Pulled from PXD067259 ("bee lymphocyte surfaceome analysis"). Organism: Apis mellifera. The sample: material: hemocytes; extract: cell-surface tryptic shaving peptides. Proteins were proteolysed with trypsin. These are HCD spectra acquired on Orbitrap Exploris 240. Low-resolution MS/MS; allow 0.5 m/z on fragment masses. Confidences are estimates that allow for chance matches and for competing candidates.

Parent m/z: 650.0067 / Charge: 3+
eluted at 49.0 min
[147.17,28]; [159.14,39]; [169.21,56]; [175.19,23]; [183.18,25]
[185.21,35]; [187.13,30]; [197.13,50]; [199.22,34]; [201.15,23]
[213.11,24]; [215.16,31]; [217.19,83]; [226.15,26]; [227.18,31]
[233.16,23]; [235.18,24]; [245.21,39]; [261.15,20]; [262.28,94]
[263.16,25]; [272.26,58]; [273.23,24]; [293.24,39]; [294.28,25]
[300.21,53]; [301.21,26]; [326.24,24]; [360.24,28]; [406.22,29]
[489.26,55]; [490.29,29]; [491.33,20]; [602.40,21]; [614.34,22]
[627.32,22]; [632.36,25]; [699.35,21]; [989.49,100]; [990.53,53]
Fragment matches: y1 175.19, y2 262.28, y5 627.32, y8 989.49, y10+++ 406.22, b2 245.21, y3-NH3 360.24, b2-H2O 227.18, a2 217.19, y8 M+1 990.53
First choice: FPPVYEILPQHHLDSR
Match probability: 0.80
Competing matches: anything else (prob. 0.20)
Observed mass: 1946.998 Da